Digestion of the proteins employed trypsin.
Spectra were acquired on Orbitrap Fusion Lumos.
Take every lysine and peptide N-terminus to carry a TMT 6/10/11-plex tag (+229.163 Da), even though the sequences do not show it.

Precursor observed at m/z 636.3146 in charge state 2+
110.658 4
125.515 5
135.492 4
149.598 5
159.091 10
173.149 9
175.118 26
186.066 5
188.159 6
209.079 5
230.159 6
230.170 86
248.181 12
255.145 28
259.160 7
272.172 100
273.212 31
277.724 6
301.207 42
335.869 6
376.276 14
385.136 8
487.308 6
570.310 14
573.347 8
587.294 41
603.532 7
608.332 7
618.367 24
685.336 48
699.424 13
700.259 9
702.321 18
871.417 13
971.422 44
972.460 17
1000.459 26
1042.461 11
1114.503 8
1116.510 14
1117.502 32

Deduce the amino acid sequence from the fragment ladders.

The precursor ion at m/z 636.3146 carries charge 2+, so its neutral mass is 1270.615 Da.

Reading the y ions from the C-terminus, with water plus a proton (19.018) as the start:
y1 175.118: +156.100 = R
y2 272.172: +97.054 = P
y4 587.294: +315.122 = a gap that may be E + W (this step gives no order)
y5 702.321: +115.027 = D
y ion 971.422: +269.101 = a stretch of undetermined residues
Last y ion to MH+: 300.20 = A with the terminal +229.16

b series, read from the N-terminus, beginning at a proton (1.007):
b1 301.207: +300.200 = A with the terminal +229.16
b ion 570.310: +269.103 = a stretch of undetermined residues
b ion 685.336: +115.026 = D
b ion 871.417: +186.081 = W
b ion 1000.459: +129.042 = E
From: last b ion; to: whole peptide (MH+ - H2O); difference: 253.15 = a gap that may be P + R (this step gives no order)

Partial sequence: A<gap 269.103>DWEPR.

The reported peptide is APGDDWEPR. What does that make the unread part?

269.103: PGD, 269.101 by calculation
Whole peptide: calculated 1270.615 Da, measured 1270.615.

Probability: 0.99
Marked peaks:
159.091,imm W
175.118,y1
230.170,intact tag
255.145,y2-17
272.172,y2
273.212,a1
301.207,b1
385.136,internal PGDD
570.310,b4
587.294,y4
685.336,b5
700.259,internal PGDDWE
702.321,y5
871.417,b6
971.422,y8
972.460,a7
1000.459,b7